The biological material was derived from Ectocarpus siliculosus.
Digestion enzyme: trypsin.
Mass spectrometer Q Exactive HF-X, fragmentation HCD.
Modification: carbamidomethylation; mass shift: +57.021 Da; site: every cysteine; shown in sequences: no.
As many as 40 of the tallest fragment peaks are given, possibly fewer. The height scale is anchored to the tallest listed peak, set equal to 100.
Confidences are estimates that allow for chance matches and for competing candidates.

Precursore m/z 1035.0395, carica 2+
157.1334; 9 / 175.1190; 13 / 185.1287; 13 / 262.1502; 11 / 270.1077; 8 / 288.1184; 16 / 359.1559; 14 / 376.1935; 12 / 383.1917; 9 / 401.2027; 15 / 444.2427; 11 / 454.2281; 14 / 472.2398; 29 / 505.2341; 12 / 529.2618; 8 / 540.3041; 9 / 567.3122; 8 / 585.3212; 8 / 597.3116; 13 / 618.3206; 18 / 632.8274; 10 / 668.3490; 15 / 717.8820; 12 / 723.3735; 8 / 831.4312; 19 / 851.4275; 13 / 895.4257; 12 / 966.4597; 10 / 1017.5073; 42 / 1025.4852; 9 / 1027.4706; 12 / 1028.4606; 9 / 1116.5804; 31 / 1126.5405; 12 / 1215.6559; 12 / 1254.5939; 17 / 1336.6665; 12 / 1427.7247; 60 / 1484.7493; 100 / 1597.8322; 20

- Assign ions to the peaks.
  y(1) at 175.1190, y(2) at 262.1502, y(3) at 376.1935, y(4) at 505.2341, y(5) at 618.3206, y(7) at 831.4312, y(8) at 1017.5073, y(9) at 1116.5804, y(10) at 1215.6559, y(12) at 1427.7247, y(13) at 1484.7493, y(14) at 1597.8322, b(2) at 185.1287, b(4) at 401.2027, b(5) at 472.2398, b(6) at 585.3212, b(4)-H2O at 383.1917, b(5)-H2O at 454.2281, b(6)-H2O at 567.3122, a(2) at 157.1334, a(5) at 444.2427, int. GPD at 270.1077, int. TDA at 288.1184

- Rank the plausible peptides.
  {"ALTDALGPDVVWNVLENSR": "very strong"}